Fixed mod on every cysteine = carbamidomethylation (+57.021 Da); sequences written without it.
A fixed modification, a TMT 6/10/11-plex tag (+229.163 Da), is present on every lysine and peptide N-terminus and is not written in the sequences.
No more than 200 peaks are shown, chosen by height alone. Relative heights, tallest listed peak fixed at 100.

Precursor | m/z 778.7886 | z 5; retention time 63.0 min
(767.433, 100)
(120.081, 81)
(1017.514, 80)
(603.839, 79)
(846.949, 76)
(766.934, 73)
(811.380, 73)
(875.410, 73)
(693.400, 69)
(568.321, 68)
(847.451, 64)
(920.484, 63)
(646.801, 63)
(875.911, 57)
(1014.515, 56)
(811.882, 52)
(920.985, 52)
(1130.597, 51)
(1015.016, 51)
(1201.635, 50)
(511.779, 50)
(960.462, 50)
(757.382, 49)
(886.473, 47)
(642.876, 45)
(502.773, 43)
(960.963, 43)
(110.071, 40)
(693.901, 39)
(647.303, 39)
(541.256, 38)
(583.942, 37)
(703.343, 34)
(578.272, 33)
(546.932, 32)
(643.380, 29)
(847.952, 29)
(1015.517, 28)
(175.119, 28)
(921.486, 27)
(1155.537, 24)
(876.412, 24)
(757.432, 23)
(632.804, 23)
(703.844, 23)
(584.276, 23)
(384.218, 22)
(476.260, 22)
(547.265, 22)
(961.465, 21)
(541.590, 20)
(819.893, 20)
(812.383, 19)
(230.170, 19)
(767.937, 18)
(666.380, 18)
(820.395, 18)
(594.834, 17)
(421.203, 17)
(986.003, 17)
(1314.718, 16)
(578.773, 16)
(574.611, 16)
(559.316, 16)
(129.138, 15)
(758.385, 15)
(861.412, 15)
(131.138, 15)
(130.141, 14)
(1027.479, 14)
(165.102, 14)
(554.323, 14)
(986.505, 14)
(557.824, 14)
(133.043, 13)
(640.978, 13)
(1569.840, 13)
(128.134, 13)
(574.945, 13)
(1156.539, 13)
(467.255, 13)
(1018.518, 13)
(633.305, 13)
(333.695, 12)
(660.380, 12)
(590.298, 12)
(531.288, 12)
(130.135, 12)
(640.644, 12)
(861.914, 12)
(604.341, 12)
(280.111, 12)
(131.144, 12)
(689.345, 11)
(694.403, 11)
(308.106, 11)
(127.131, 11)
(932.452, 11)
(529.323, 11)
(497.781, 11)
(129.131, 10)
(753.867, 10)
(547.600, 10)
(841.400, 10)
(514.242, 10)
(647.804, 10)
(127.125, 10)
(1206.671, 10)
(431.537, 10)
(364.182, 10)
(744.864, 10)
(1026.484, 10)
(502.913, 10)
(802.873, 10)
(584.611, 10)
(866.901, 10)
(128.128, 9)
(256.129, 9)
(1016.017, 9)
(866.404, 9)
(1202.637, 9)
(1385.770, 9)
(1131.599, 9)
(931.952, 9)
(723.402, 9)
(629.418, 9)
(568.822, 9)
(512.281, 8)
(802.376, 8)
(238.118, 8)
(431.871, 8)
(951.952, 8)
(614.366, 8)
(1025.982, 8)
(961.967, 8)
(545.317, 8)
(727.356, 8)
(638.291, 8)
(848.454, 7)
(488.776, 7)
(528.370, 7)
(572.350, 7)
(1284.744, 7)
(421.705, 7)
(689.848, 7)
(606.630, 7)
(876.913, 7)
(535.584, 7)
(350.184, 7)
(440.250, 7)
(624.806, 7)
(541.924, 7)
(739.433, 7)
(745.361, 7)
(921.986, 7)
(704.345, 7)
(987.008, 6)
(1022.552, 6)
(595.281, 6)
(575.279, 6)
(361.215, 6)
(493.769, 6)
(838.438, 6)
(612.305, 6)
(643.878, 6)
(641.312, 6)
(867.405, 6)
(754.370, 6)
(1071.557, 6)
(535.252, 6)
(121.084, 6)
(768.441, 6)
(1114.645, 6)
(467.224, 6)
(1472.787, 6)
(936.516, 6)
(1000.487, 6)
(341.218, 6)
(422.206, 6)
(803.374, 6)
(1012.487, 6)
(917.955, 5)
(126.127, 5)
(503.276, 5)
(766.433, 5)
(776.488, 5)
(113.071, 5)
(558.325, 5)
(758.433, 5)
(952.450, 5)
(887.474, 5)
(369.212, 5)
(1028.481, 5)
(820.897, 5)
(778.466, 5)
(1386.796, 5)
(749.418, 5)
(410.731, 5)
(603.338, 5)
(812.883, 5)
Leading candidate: EGSSHNWQHITDQIGMFCFTGLKPEQVER, probability 99%
Bond coverage: 22 of 28; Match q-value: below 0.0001; Protein match: Aspartate aminotransferase, mitochondrial (Got2, P05202); Location: 365-393; Protein's organism: Mus musculus; Stretches of unproven order: E1-S4, P24-E25, Q26-E28
Ions assigned:
| m/z | ion |
|---|---|
| 110.071 | Imm-H |
| 120.081 | Imm-F |
| 121.084 | Imm-F 13C |
| 126.127 | tag reporter |
| 127.125 | tag reporter |
| 127.131 | tag reporter |
| 128.128 | tag reporter |
| 128.134 | tag reporter |
| 129.131 | tag reporter |
| 129.138 | tag reporter |
| 130.135 | tag reporter |
| 130.141 | tag reporter |
| 131.138 | tag reporter |
| 131.144 | tag reporter |
| 133.043 | Imm-C(cam) |
| 175.119 | y1 |
| 230.170 | intact tag |
| 280.111 | FC-28 internal |
| 308.106 | FC internal |
| 364.182 | b5^2 |
| 421.203 | b6^2 |
| 421.705 | b6^2 13C |
| 422.206 | b6^2 13C2 |
| 431.537 | b9^3 |
| 431.871 | b9^3 13C |
| 467.224 | HITD internal |
| 502.913 | b11^3 |
| 514.242 | b7^2 |
| 528.370 | GLK internal |
| 531.288 | y4 |
| 541.256 | b12^3 |
| 541.590 | b12^3 13C |
| 541.924 | b12^3 13C2 |
| 557.824 | y7^2 |
| 558.325 | y7^2 13C |
| 578.272 | b8^2 |
| 578.773 | b8^2 13C |
| 583.942 | b13^3 |
| 584.276 | b13^3 13C |
| 584.611 | b13^3 13C2 |
| 590.298 | b4 |
| 614.366 | y8^2 |
| 629.418 | TGLK internal |
| 638.291 | b9-17^2 |
| 640.644 | b15^3 |
| 640.978 | b15^3 13C |
| 641.312 | b15^3 13C2 |
| 642.876 | y9^2 |
| 643.380 | y9^2 13C |
| 643.878 | y9^2 13C2 |
| 646.801 | b9^2 |
| 647.303 | b9^2 13C |
| 647.804 | b9^2 13C2 |
| 693.400 | y10^2 |
| 693.901 | y10^2 13C |
| 694.403 | y10^2 13C2 |
| 703.343 | b10^2 |
| 703.844 | b10^2 13C |
| 704.345 | b10^2 13C2 |
| 727.356 | b5 |
| 744.864 | b11-18^2 |
| 745.361 | b11-18^2 13C |
| 753.867 | b11^2 |
| 754.370 | b11^2 13C |
| 757.382 | y6 |
| 758.385 | y6 13C |
| 766.934 | y11^2 |
| 767.433 | y11^2 13C |
| 767.937 | y11^2 13C2 |
| 768.441 | y11^2 13C3 |
| 802.376 | b12-18^2 |
| 802.873 | b12-17^2 |
| 803.374 | b12-17^2 13C |
| 811.380 | b12^2 |
| 811.882 | b12^2 13C |
| 812.383 | b12^2 13C2 |
| 812.883 | b12^2 13C3 |
| 838.438 | y12-17^2 |
| 841.400 | b6 |
| 846.949 | y12^2 |
| 847.451 | y12^2 13C |
| 847.952 | y12^2 13C2 |
| 848.454 | y12^2 13C3 |
| 866.404 | b13-18^2 |
| 866.901 | b13-18^2 13C |
| 867.405 | b13-18^2 13C2 |
| 875.410 | b13^2 |
| 875.911 | b13^2 13C |
| 876.412 | b13^2 13C2 |
| 876.913 | b13^2 13C3 |
| 920.484 | y13^2 |
| 920.985 | y13^2 13C |
| 921.486 | y13^2 13C2 |
| 921.986 | y13^2 13C3 |
| 931.952 | b14^2 |
| 932.452 | b14^2 13C |
| 951.952 | b15-17^2 |
| 952.450 | b15-17^2 13C |
| 960.462 | b15^2 |
| 960.963 | b15^2 13C |
| 961.465 | b15^2 13C2 |
| 961.967 | b15^2 13C3 |
| 986.003 | y14^2 |
| 986.505 | y14^2 13C |
| 987.008 | y14^2 13C2 |
| 1014.515 | y15^2 |
| 1015.016 | y15^2 13C |
| 1015.517 | y15^2 13C2 |
| 1016.017 | y15^2 13C3 |
| 1025.982 | b16^2 |
| 1026.484 | b16^2 13C |
| 1027.479 | b7 |
| 1028.481 | b7 13C |
| 1114.645 | y7 |
| 1155.537 | b8 |
| 1156.539 | b8 13C |
| 1284.744 | y9 |

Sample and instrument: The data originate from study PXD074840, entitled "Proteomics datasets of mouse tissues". Origin (species): Mus musculus. The sample: strain: C57BL/6N; sex: male and female mixed in TMT set. enzyme=trypsin. Measured on Orbitrap Exploris 240 (HCD).